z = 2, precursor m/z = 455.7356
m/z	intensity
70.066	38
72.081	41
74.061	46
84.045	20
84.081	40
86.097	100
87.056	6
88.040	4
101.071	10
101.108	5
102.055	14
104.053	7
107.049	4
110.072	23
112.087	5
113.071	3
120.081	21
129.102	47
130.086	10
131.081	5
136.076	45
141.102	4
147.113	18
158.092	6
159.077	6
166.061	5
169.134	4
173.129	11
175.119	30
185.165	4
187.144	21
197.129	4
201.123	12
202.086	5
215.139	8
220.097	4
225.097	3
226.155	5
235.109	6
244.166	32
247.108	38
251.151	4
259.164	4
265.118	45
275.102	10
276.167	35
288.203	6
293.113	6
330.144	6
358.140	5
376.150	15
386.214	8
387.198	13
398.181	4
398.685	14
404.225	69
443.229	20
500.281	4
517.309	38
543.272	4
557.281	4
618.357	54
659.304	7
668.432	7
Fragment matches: 175.119 = y_1 +R; 276.167 = y_2 +T; 404.225 = y_3 +Q; 517.309 = y_4 +L; 618.357 = y_5 +T; 293.113 = b_2 +EY; 158.092 = y_1-NH3; 386.214 = y_3-H2O; 387.198 = y_3-NH3; 500.281 = y_4-NH3; 275.102 = b_2-H2O; 376.150 = b_3-H2O; 102.055 = a_1; 265.118 = a_2; 187.144 = internal TL-CO; 197.129 = internal TL-H2O; 215.139 = internal TL; 74.061 = imm(T); 84.045 = imm(E-H2O); 86.097 = imm(L/I); 101.071 = imm(Q); 112.087 = imm(R-NH3); 136.076 = imm(Y)
Shortlist:
1) EYTLQTR, near certain
PTMs: none
Theoretical neutral mass: 909.4556 Da
Intensity explained: 55%
Backbone bonds with an ion: 5 of 6
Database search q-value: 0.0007
Observed mass: 909.457 Da

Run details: Organisms in this study: Homo sapiens and Mus musculus. Digest: trypsin. Instrument | Q Exactive.